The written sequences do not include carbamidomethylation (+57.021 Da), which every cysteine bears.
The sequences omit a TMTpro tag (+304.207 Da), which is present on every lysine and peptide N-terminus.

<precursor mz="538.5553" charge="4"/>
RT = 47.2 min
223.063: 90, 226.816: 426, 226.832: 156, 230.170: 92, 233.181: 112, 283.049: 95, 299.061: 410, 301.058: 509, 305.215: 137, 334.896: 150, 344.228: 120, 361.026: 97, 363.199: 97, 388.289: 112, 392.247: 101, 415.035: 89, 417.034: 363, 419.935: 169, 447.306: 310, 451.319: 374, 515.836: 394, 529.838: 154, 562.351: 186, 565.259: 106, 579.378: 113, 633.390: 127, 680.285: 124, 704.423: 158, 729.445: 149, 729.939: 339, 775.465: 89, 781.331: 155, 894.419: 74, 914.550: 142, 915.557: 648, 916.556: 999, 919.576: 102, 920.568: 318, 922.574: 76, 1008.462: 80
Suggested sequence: KVGHLNLTDSDTSR, 99%
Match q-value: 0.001
Measured neutral mass: 2150.192 Da
Residues whose order the peaks leave open: K1-G3, S10-D11, T12-R14
Explained peaks: {"515.84": "b4(2+)", "447.31": "b3(2+)", "419.94": "b6(3+)", "781.33": "y7", "305.22": "cleaved tag", "680.29": "y6", "344.23": "b4(3+)", "565.26": "y5", "363.20": "y3", "1008.46": "y9", "894.42": "y8"}

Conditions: Digest: trypsin. The instrument used was Orbitrap Fusion Lumos.